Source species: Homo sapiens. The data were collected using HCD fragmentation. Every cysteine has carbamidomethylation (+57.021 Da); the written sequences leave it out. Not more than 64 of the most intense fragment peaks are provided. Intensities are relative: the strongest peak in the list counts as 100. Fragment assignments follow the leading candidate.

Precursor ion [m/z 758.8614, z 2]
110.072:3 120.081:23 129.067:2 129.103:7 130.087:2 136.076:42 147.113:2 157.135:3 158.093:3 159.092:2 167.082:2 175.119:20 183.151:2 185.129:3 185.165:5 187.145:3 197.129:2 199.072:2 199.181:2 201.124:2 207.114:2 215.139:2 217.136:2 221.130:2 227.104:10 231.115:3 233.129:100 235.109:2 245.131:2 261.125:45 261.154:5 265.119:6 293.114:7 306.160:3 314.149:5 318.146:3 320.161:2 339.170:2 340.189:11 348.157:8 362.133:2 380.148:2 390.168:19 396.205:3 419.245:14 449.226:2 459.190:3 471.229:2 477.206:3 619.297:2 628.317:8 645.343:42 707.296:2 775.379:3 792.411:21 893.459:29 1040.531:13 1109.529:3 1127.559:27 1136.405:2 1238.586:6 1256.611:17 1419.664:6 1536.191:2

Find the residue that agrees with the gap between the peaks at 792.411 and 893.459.
Gap of 101.048 observed, consistent with residue mass 101.048 for threonine (T).

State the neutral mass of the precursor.
Neutral mass: 1515.708 Da; formula: (m/z − 1.00728) × 2.

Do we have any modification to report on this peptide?
Negative.

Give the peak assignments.
* 120.081 = F immonium
* 136.076 = Y immonium
* 158.093 = y1-17
* 175.119 = y1
* 207.114 = int SF-28
* 217.136 = int FP-28
* 227.104 = int PE
* 233.129 = a2
* 235.109 = int SF
* 245.131 = int FP
* 261.125 = b2
* 265.119 = int YE-28
* 293.114 = int YE
* 306.160 = y2
* 340.189 = int PEL
* 362.133 = int YES-18
* 380.148 = int YES
* 390.168 = b3
* 419.245 = y3
* 459.190 = b4-18
* 471.229 = int PELM
* 628.317 = y5-17
* 645.343 = y5
* 775.379 = y6-17
* 792.411 = y6
* 893.459 = y7
* 1040.531 = y8
* 1127.559 = y9
* 1238.586 = y10-18
* 1256.611 = y10
* 1419.664 = y11

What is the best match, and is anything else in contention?
1) PYESFTFPELMR | 99%

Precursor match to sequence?
The mass error is +1.0 ppm, as the calculated m/z is 758.8607.

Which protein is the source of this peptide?
Beta-hexosaminidase subunit alpha (HEXA, P06865), residues 212 to 223.

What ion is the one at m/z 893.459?
m/z 893.459 represents y7, namely the last 7 residues (TFPELMR), charge 1+.

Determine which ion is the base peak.
Peak m/z 233.129 -> a2: the first 2 residues (PY), charge 1+, minus CO.